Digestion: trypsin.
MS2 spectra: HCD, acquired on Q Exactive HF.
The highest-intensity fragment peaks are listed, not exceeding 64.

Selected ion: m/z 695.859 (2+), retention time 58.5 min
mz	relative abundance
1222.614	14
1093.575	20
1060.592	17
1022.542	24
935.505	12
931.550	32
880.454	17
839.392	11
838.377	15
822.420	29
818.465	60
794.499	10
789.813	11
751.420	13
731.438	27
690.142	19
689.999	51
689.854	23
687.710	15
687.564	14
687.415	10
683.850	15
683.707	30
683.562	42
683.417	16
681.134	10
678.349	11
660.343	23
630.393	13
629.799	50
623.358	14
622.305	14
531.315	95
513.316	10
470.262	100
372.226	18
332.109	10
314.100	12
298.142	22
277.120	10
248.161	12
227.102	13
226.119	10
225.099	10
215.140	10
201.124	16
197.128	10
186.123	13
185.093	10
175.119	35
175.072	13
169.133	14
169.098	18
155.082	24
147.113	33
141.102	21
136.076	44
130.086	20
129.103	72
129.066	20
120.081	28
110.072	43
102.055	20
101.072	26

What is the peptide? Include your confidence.
APEASLSLSTTADK, probability 99%

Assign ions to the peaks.
y1: 147.113
y6: 622.305
y8: 822.420
y9: 935.505
y10: 1022.542
y11: 1093.575
y12: 1222.614
y13^2: 660.343
b2: 169.098
b3: 298.142
y1-H2O: 129.103
y1-NH3: 130.086
a2: 141.102
Imm-E: 102.055
Another precursor seems to contribute: GADSELSTVPSVTK (2+), giving b2 129.066, y2 248.161, y5 531.315, y8 818.465, y9 931.550, y10 1060.592